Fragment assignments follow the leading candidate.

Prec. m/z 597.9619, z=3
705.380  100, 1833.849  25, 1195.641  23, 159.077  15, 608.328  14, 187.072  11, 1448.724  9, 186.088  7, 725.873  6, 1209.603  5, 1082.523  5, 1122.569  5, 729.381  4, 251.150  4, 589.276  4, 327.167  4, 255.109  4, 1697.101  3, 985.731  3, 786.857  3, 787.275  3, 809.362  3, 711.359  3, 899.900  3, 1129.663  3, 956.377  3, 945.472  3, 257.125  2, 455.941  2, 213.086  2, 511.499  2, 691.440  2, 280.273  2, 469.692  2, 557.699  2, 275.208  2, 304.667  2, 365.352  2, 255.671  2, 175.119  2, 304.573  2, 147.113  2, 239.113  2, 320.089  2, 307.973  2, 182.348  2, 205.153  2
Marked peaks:
| m/z | ion |
|---|---|
| 705.380 | y6+ |
| 159.077 | internal AS |
| 608.328 | y5+ |
| 1448.724 | y14+ |
| 186.088 | b3+ |
| 1209.603 | y11+ |
| 1122.569 | y10+ |
| 327.167 | internal TQP |
| 257.125 | b4+ |
| 304.667 | y5++ |
| 175.119 | y1+ |
| 239.113 | b4-H2O+ |
Candidate peptides:
* AGGASPAASSTTQPPAQHR - fairly high
Modified residues: none; Chemical formula: C73H118N26O27; Calculated monoisotopic mass: 1790.8660 Da; Intensity explained: 53%; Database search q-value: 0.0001; Observed mass: 1790.864 Da; Residues the ladder does not order: A1-G3, P6-A8, S10-Q13, P15-H18

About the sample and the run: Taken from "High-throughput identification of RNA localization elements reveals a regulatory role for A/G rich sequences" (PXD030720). Species: Mus musculus. The study identifies RNA sequence elements in mouse 3′ UTRs that direct transcripts to neurites, using a massively parallel reporter assay in neuronal cell lines. Proteins binding the identified localization elements were found by pull-down with desthiobiotinylated RNA probes from lysates of differentiated CAD or N2a cells, followed by LC-MS/MS. The sample: material: RNA pull-down eluate from differentiated neuronal cell lysate; extract: desthiobiotinylated RNA affinity purification. The proteins were cleaved with trypsin. The instrument was Q Exactive HF. Charge deconvolution was applied to those fragments whose charge was readable.